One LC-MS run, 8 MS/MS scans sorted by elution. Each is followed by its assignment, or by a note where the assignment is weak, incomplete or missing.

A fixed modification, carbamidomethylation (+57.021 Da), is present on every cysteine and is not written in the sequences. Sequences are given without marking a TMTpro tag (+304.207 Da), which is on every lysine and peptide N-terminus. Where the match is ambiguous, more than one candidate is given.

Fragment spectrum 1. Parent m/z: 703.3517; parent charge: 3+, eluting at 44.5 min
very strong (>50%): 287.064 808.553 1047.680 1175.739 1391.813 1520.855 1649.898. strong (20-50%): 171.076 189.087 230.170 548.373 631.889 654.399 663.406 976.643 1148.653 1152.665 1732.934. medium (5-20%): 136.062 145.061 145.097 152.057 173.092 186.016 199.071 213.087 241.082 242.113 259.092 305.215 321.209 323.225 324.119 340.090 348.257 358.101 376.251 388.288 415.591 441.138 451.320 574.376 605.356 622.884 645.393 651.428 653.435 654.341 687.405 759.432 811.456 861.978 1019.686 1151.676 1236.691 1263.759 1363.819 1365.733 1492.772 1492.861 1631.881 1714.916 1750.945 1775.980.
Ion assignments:
186.016,y(1) +S[Phospho]
287.064,y(2) +T
358.101,y(3) +A
376.251,b(1) +A
808.553,b(2) +K
976.643,b(4) +PA
1047.680,b(5) +A
1175.739,b(6) +Q
631.889,b(7) 2+ +S
1391.813,b(8) +E
1520.855,b(9) +E
1649.898,b(10) +E
1750.945,b(11) +T
189.087,y(2)-H3PO4
340.090,y(3)-H2O
441.138,y(4)-H2O
622.884,b(7)-H2O 2+
687.405,b(8)-H2O 2+
1631.881,b(10)-H2O
1732.934,b(11)-H2O
348.257,a(1)
1019.686,a(5)
1363.819,a(8)
1492.861,a(9)
145.097,internal-TA-CO
173.092,internal-TA
241.082,internal-EE-H2O
259.092,internal-EE
305.215,tag ion
Best hit: AKPAAQSEEETATS[Phospho]
Chance of being right: 60%
Other possibilities: AKPAAQSEEETAT[Phospho]S (confidence 35%)
These differ only in where the modification sits.

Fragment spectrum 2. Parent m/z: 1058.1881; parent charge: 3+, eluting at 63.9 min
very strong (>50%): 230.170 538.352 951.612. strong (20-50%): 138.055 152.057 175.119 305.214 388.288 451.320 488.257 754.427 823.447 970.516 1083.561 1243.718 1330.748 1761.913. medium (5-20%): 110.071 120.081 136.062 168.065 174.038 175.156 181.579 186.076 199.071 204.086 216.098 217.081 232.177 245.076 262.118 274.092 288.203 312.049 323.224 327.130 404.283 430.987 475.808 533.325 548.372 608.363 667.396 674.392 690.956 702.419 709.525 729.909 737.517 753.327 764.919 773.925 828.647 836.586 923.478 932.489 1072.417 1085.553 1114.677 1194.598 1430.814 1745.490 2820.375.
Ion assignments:
451.320,y(1) +K
538.352,y(2) +S
667.396,y(3) +E
754.427,y(4) +S
737.517,b(1) +K
836.586,b(2) +V
951.612,b(3) +D
1114.677,b(4) +Y
1243.718,b(5) +E
1330.748,b(6) +S
729.909,b(7) 2+ +Q
1761.913,b(10) +STD
823.447,y(5)-H3PO4
970.516,y(6)-H3PO4
923.478,b(11)-NH3 2+
709.525,a(1)
199.071,internal-ES-H2O
216.098,internal-SQ
217.081,internal-ES
262.118,internal-NF
120.081,immonium F
305.214,tag ion
Best hit: KVDYESQSTDTQNFS[Phospho]SESK
Chance of being right: 98%
Other possibilities: none
Precursor error: -0.2 ppm | Termini: one end was not made by the enzyme

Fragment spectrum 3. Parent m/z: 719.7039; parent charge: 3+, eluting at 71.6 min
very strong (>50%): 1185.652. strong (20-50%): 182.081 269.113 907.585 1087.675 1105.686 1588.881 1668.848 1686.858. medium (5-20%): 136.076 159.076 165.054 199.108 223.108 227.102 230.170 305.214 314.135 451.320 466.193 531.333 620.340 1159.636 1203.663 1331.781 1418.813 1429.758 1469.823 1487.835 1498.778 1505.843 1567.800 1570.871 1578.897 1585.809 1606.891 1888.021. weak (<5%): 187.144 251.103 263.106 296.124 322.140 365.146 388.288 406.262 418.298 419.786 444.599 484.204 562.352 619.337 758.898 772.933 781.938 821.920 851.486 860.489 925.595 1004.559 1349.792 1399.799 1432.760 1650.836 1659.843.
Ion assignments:
182.081,y(1) +Y
269.113,y(2) +S
406.262,b(1) +T
419.786,b(2) 2+ +K
1203.663,b(5) +S[Phospho]PT
1429.758,b(7) +PE
758.898,b(8) 2+ +S
251.103,y(2)-H2O
322.140,y(3)-H2O
907.585,b(3)-H3PO4
1105.686,b(5)-H3PO4
1185.652,b(5)-H2O
1331.781,b(7)-H3PO4
1418.813,b(8)-H3PO4
1498.778,b(8)-H2O
1505.843,b(9)-H3PO4
1585.809,b(9)-H2O
1606.891,b(10)-H3PO4
1686.858,b(10)-H2O
860.489,b(11)-H3PO4 2+
159.076,internal-AS
199.108,internal-PT
227.102,internal-PE
296.124,internal-PES-H2O
314.135,internal-PES
136.076,immonium Y
305.214,tag ion
Best hit: TKS[Phospho]PTPESSTIASY
Chance of being right: 55%
Other possibilities: TKSPT[Phospho]PESSTIASY (confidence 40%)
These differ only in where the modification sits.

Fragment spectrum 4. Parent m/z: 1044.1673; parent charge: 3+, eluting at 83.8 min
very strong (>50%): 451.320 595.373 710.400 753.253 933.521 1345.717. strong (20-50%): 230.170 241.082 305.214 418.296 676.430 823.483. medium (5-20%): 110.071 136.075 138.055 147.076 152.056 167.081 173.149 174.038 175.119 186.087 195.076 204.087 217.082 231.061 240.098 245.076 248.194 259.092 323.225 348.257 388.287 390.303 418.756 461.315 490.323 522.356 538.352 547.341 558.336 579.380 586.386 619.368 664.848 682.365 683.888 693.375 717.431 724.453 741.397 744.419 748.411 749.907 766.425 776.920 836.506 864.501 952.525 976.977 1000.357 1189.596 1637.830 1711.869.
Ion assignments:
451.320,y(1) +K
538.352,y(2) +S
595.373,y(3) +G
710.400,y(4) +N[Deamidated]
823.483,y(5) +L
952.525,y(6) +E
461.315,b(1) +R
717.431,b(3) +QQ
864.501,b(4) +F
682.365,b(9) 2+
693.375,y(4)-NH3
933.521,b(5)-H2O
1345.717,b(9)-H2O
836.506,a(4)
186.087,internal-GQ
241.082,internal-EE-H2O
259.092,internal-EE
136.075,immonium Y
305.214,tag ion
Best hit: RQQFSPLSDY[Phospho]EGQEEELN[Deamidated]GSK
Chance of being right: 55%
Other possibilities: something unlisted (confidence 45%)

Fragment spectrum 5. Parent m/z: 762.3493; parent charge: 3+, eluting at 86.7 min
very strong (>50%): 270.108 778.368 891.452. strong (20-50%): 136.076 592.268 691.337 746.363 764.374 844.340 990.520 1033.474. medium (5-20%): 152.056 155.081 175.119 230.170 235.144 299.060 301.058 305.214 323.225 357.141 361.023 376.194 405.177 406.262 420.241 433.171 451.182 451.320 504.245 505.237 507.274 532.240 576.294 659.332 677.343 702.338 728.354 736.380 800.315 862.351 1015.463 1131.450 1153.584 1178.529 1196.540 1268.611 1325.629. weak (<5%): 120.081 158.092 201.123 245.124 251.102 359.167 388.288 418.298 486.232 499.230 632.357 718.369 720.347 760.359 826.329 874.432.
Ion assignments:
175.119,y(1) +R
376.194,y(3) +NS
505.237,y(4) +E
592.268,y(5) +S
691.337,y(6) +V
778.368,y(7) +S
891.452,y(8) +L
990.520,y(9) +V
1153.584,y(10) +Y
1268.611,y(11) +D
1325.629,y(12) +G
420.241,b(1) +D
507.274,b(2) +S
862.351,b(5) +S[Phospho]TS
1131.450,b(8) +PGD
158.092,y(1)-NH3
245.124,y(2)-NH3
359.167,y(3)-NH3
760.359,y(7)-H2O
874.432,y(8)-NH3
746.363,y(14)-H2O 2+
576.294,b(3)-H3PO4
677.343,b(4)-H3PO4
764.374,b(5)-H3PO4
844.340,b(5)-H2O
1033.474,b(8)-H3PO4
1196.540,b(9)-H3PO4
155.081,internal-PG
201.123,internal-LS
270.108,internal-PGD
357.141,internal-SPGD
433.171,internal-PGDY
532.240,internal-PGDYV
136.076,immonium Y
305.214,tag ion
Best hit: DSS[Phospho]TSPGDYVLSVSENSR via the M+1 peak
Chance of being right: 70%
Other possibilities: DSSTS[Phospho]PGDYVLSVSENSR via the M+1 peak (confidence 20%); DSST[Phospho]SPGDYVLSVSENSR via the M+1 peak (confidence 5%)
These differ only in where the modification sits.

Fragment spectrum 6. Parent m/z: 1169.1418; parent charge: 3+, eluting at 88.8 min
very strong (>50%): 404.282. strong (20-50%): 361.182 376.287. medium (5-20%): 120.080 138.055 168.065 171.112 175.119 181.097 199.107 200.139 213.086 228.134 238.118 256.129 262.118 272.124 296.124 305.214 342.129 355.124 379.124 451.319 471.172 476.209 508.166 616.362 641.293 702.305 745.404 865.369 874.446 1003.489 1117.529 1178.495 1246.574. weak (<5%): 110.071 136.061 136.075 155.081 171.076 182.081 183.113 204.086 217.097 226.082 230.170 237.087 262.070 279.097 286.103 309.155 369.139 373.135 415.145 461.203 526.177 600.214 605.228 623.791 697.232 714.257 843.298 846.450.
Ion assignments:
182.081,y(1) +Y
296.124,y(2) +N
641.293,y(5) +PTF
404.282,b(1) +V
616.362,b(3) +PD
745.404,b(4) +E
874.446,b(5) +E
1003.489,b(6) +E
1117.529,b(7) +N
1246.574,b(8) +E
279.097,y(2)-NH3
376.287,a(1)
846.450,a(5)
155.081,internal-GP
171.112,internal-PT-CO
181.097,internal-PT-H2O
199.107,internal-PT
213.086,internal-PD
238.118,internal-GPT-H2O
256.129,internal-GPT
262.118,internal-FN
272.124,internal-AAE
342.129,internal-PDE
355.124,internal-EEN-H2O
373.135,internal-EEN
471.172,internal-PDEE
600.214,internal-PDEEE
714.257,internal-PDEEEN
120.080,immonium F
136.075,immonium Y
305.214,tag ion
Best hit: VPDEEENEESDTETSTSDS[Phospho]AAEAGPTFNY
Chance of being right: 20%
Other possibilities: VPDEEENEESDTETSTS[Phospho]DSAAEAGPTFNY (confidence 15%); VPDEEENEESDTETS[Phospho]TSDSAAEAGPTFNY (confidence 15%); VPDEEENEES[Phospho]DTETSTSDSAAEAGPTFNY (confidence 15%); something unlisted (confidence 35%)
These differ only in where the modification sits.

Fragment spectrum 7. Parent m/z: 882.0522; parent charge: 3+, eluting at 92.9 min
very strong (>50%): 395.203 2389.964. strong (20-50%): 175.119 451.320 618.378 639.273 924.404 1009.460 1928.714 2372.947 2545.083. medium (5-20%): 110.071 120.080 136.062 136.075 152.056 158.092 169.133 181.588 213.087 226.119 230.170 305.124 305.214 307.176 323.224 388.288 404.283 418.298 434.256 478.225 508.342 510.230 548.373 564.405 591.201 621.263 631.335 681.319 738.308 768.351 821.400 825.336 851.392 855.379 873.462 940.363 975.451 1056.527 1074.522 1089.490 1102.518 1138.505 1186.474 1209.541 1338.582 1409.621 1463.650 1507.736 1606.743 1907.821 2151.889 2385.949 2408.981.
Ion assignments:
175.119,y(1) +R
478.225,y(4) +ESS
738.308,y(6) +ME
851.392,y(7) +I
1009.460,y(9) +GT
1138.505,y(10) +E
1209.541,y(11) +A
1338.582,y(12) +E
1409.621,y(13) +A
434.256,b(1) +E
681.319,b(3) +CS
768.351,b(4) +S
855.379,b(5) +S
158.092,y(1)-NH3
924.404,b(6)-H3PO4
305.214,tag ion
Best hit: ECSSSS[Phospho]P[Oxidation]VAEAEGTIMEESSR via the M+1 peak
Chance of being right: 70%
Other possibilities: something unlisted (confidence 30%)

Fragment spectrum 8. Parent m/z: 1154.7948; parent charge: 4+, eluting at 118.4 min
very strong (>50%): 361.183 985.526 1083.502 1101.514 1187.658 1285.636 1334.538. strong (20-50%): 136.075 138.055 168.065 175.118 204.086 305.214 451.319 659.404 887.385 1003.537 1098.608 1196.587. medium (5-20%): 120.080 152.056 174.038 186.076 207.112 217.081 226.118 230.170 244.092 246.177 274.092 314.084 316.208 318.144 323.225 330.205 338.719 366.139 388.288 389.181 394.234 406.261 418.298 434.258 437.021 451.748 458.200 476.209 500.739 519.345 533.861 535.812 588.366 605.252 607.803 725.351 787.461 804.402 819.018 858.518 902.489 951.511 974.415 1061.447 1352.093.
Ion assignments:
175.118,y(1) +R
361.183,y(3) +GE
476.209,y(4) +N[Deamidated]
605.252,y(5) +E
887.385,y(8) +PAN
974.415,y(9) +S
1061.447,y(10) +S
1334.538,y(13) +GSE
406.261,b(1) +T
519.345,b(2) +I
1101.514,b(7)
1285.636,b(9) +LA
458.200,y(4)-H2O
588.366,b(3)-H3PO4
659.404,b(4)-H3PO4
787.461,b(5)-H3PO4
902.489,b(6)-H3PO4
1003.537,b(7)-H3PO4
1083.502,b(7)-H2O
1196.587,b(8)-H2O
1187.658,b(9)-H3PO4
217.081,internal-DT
244.092,internal-QD
136.075,immonium Y
305.214,tag ion
Best hit: TIS[Phospho]AQDTLAYATALLNEKEQSGSSNGSESSPANEN[Deamidated]GER
Chance of being right: 90%
Other possibilities: none
Precursor error: -4.2 ppm

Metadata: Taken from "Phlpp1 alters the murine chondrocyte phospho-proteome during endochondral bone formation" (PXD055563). This one is from Mus musculus. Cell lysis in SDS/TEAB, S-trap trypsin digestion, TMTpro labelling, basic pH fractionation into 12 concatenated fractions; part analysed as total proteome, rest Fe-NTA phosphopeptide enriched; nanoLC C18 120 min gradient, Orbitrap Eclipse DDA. Recorded for this sample: material: chondrocytes; extract: phosphopeptide enriched (Fe-NTA); fraction: 10. The digest was prepared with trypsin.